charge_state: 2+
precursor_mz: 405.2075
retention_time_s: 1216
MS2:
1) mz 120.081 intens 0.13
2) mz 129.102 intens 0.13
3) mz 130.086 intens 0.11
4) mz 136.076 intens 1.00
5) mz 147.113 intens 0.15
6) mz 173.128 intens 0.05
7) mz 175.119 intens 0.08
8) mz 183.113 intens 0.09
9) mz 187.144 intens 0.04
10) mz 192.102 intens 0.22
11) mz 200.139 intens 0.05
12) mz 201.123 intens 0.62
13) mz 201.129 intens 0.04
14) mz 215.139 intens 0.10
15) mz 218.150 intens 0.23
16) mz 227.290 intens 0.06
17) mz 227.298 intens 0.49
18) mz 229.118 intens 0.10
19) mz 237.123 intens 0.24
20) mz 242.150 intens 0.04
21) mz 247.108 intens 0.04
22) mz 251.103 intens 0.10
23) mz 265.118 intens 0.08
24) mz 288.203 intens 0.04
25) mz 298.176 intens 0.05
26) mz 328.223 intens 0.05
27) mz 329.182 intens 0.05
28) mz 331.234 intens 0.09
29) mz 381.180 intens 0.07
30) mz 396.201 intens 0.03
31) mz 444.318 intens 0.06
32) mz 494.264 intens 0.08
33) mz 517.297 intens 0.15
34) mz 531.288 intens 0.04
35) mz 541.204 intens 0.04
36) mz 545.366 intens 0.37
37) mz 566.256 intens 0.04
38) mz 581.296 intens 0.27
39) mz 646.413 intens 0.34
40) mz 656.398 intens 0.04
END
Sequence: DLSLSM[Oxidation]K
How sure: very strong, 98%
Modifications: oxidation on M6 | Monoisotopic mass: 808.4001 Da | Precursor mass error: +0.5 ppm | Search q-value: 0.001 | Measured neutral mass: 808.400 Da | Order taken from the database: D1-L2, S5-M6
Fragment assignments: 129.102: y1-H2O; 130.086: y1-NH3; 147.113: y1; 201.123: a2; 229.118: b2; 381.180: y3; 396.201: p-H2O++; 494.264: y4; 517.297: y5-CH4SO; 581.296: y5
Apparently also in the isolation window: YTTLIAK (2+, m/z 405.24): 218.150: y2; 265.118: b2; 331.234: y3; 444.318: y4; 545.366: y5; 646.413: y6

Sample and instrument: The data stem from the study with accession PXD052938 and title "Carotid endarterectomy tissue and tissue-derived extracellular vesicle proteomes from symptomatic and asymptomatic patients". The material is from Homo sapiens. Tissue was pulverised and extracted in RIPA buffer. EVs were isolated by collagenase digestion, size exclusion chromatography and density gradient ultracentrifugation. Digestion used the PreOmics iST kit (Lys-C/trypsin). Label-free LC-MS/MS was run on an Orbitrap Exploris 480. The proteins underwent trypsin digestion. Fragmentation was carried out by HCD, with Orbitrap Exploris 480 as the instrument.